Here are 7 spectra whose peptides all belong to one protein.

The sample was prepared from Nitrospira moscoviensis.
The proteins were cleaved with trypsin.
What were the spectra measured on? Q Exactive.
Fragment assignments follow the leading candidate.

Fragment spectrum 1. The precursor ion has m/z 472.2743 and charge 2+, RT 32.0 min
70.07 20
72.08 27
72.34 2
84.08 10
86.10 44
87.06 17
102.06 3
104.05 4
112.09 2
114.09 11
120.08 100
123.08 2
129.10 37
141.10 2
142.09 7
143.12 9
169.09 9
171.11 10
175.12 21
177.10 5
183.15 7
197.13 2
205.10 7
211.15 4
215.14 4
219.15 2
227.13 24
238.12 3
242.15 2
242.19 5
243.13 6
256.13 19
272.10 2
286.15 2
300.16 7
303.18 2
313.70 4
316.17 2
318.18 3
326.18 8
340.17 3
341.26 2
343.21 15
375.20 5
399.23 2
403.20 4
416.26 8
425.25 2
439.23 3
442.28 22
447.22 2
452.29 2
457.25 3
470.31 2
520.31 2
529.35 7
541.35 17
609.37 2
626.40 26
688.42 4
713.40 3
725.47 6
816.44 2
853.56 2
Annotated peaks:
* 175.12 = y1
* 343.21 = y3
* 442.28 = y4
* 541.35 = y5
* 688.42 = y6
* 142.09 = b1
* 256.13 = b2
* 403.20 = b3
* 326.18 = y3-NH3
* 425.25 = y4-NH3
* 238.12 = b2-H2O
* 114.09 = a1
* 375.20 = a3
* 197.13 = internal VP
* 70.07 = imm. P
* 72.08 = imm. V
* 86.10 = imm. L/I
* 87.06 = imm. N
* 112.09 = imm. R-NH3
* 120.08 = imm. F
Sequences that fit:
- (+27.99)-INFVVPAR (0.90)

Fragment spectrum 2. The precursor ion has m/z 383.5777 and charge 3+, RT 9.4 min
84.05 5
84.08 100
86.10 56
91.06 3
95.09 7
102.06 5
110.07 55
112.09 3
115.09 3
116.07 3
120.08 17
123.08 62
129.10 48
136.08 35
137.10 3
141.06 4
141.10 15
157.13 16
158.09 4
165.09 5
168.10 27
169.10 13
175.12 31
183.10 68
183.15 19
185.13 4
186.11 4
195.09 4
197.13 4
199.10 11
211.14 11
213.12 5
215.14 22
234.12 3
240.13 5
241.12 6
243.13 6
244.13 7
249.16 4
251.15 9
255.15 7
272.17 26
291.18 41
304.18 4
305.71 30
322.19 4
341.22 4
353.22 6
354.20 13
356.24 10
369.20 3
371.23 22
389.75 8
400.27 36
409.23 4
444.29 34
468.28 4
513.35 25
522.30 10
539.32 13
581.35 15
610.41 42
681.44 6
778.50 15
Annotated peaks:
* 175.12 = y1
* 272.17 = y2
* 400.27 = y3
* 513.35 = y4
* 610.41 = y5
* 305.71 = y5^2
* 681.44 = y6
* 341.22 = y6^2
* 778.50 = y7
* 389.75 = y7^2
* 371.23 = b3
* 468.28 = b4
* 539.32 = b5
* 158.09 = y1-NH3
* 255.15 = y2-NH3
* 240.13 = b2-H2O
* 241.12 = b2-NH3
* 353.22 = b3-H2O
* 354.20 = b3-NH3
* 522.30 = b5-NH3
* 84.05 = imm. E-H2O
* 84.08 = imm. K-NH3
* 86.10 = imm. L/I
* 102.06 = imm. E
* 112.09 = imm. R-NH3
Sequences that fit:
- KELPAPIKPR (0.99)

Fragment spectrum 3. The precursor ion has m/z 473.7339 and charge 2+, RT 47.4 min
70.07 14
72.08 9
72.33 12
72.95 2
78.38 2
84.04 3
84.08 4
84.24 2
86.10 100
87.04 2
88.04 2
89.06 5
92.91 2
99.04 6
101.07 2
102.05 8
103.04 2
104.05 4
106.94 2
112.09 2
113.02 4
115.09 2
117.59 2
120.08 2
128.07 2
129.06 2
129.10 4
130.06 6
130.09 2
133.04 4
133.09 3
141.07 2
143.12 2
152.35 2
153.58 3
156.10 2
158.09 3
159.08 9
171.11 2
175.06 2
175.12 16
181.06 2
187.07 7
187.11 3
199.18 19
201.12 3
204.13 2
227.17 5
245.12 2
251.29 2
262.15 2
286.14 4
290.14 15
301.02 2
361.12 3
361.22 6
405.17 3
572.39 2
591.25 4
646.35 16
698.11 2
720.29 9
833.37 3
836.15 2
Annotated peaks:
* 175.12 = y1
* 290.14 = y2
* 405.17 = y3
* 591.25 = y4
* 720.29 = y5
* 833.37 = y6
* 227.17 = b2
* 158.09 = y1-NH3
* 199.18 = a2
* 84.04 = imm. E-H2O
* 86.10 = imm. L/I
* 88.04 = imm. D
* 102.05 = imm. E
* 112.09 = imm. R-NH3
Sequences that fit:
- LLEWDDR (0.99)

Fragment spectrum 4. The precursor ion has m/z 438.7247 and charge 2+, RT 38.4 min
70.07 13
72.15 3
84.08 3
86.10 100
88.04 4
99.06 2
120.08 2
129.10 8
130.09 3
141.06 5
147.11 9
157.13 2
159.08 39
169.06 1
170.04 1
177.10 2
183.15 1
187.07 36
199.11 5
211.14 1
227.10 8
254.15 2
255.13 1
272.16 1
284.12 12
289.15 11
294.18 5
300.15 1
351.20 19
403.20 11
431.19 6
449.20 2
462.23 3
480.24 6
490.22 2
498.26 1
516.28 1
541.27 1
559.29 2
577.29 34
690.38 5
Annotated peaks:
* 147.11 = y1
* 294.18 = y2
* 351.20 = y3
* 480.24 = y4
* 577.29 = y5
* 289.15 = y5^2
* 690.38 = y6
* 187.07 = b2
* 300.15 = b3
* 129.10 = y1-H2O
* 130.09 = y1-NH3
* 462.23 = y4-H2O
* 559.29 = y5-H2O
* 169.06 = b2-H2O
* 88.04 = a1
* 159.08 = a2
* 272.16 = a3
* 183.15 = internal LP-CO
* 199.11 = internal PE-CO
* 211.14 = internal LP
* 227.10 = internal PE
* 284.12 = internal PEG
* 431.19 = internal PEGF
* 70.07 = imm. P
* 84.08 = imm. K-NH3
* 86.10 = imm. L/I
* 120.08 = imm. F
Sequences that fit:
- DALPEGFK (0.99)

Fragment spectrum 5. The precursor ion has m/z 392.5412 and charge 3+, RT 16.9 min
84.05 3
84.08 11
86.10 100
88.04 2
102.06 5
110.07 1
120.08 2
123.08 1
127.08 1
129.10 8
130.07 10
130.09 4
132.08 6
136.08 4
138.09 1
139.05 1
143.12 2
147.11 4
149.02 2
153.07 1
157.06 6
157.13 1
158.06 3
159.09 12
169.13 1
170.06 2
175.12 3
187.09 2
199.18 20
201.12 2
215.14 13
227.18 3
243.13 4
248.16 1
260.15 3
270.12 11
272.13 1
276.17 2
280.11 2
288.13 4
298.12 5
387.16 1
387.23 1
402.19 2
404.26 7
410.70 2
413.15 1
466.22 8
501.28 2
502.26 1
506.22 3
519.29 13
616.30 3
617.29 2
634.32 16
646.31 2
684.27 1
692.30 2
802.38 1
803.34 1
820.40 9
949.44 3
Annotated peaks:
* 147.11 = y1
* 248.16 = y2
* 404.26 = y3
* 519.29 = y4
* 260.15 = y4^2
* 634.32 = y5
* 820.40 = y6
* 410.70 = y6^2
* 949.44 = y7
* 227.18 = b2
* 129.10 = y1-H2O
* 130.09 = y1-NH3
* 387.23 = y3-NH3
* 501.28 = y4-H2O
* 502.26 = y4-NH3
* 616.30 = y5-H2O
* 617.29 = y5-NH3
* 802.38 = y6-H2O
* 402.19 = y6-NH3^2
* 466.22 = y7-H2O^2
* 199.18 = a2
* 215.14 = internal LE-CO
* 243.13 = internal LE
* 272.13 = internal DR
* 387.16 = internal DDR
* 84.05 = imm. E-H2O
* 84.08 = imm. K-NH3
* 86.10 = imm. L/I
* 88.04 = imm. D
* 102.06 = imm. E
* 159.09 = imm. W
Sequences that fit:
- LLEWDDRTK (0.99)

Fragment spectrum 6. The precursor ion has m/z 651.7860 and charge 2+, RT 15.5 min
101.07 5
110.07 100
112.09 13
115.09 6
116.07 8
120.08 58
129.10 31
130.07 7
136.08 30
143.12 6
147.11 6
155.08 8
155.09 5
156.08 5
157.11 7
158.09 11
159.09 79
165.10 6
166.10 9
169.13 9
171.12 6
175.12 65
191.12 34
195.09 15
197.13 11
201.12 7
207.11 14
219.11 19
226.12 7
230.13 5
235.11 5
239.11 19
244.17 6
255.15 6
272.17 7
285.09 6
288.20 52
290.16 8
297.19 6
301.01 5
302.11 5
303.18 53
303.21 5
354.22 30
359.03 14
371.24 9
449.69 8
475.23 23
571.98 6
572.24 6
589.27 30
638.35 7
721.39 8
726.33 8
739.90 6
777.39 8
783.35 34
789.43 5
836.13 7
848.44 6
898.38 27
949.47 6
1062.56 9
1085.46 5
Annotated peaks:
* 175.12 = y1
* 303.18 = y3
* 475.23 = y5
* 589.27 = y6
* 726.33 = y7
* 783.35 = y8
* 898.38 = y9
* 449.69 = y9^2
* 219.11 = b2
* 157.11 = y1-H2O
* 158.09 = y1-NH3
* 572.24 = y6-NH3
* 191.12 = a2
* 195.09 = internal GH
* 302.11 = internal WD
* 110.07 = imm. H
* 112.09 = imm. R-NH3
* 120.08 = imm. F
* 159.09 = imm. W
Sequences that fit:
- FAWDGHNGDAGR (0.99)

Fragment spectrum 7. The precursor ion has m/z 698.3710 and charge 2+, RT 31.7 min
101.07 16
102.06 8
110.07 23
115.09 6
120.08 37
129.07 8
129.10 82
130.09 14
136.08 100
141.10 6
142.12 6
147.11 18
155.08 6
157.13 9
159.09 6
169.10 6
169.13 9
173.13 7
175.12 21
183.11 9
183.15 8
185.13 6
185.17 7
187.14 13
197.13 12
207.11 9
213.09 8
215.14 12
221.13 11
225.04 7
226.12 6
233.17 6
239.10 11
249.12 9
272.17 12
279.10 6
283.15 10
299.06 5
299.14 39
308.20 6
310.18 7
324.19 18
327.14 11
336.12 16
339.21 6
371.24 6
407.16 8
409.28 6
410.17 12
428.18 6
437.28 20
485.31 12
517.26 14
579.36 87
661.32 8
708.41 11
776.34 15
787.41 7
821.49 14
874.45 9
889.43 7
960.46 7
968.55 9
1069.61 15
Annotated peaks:
* 175.12 = y1
* 272.17 = y2
* 579.36 = y5
* 708.41 = y6
* 821.49 = y7
* 1069.61 = y9
* 327.14 = b2
* 428.18 = b3
* 410.17 = b3-H2O
* 299.14 = a2
* 308.20 = internal PPI
* 102.06 = imm. E
* 120.08 = imm. F
* 136.08 = imm. Y
Sequences that fit:
- YYTFLEPPIPR (0.99)

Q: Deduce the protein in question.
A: Putative Nitrite oxidoreductase, cytochrome c containing membrane subunit (NITMOv2_3640, A0A0K2GHE3).

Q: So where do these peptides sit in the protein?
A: DALPEGFK (34-41), INFVVPAR (305-312), LLEWDDR (369-375), LLEWDDRTK (369-377), KELPAPIKPR (431-440), FAWDGHNGDAGR (529-540), YYTFLEPPIPR (548-558).

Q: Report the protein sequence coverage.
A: Residues covered: 58; residues in the protein: 591; coverage: 10%.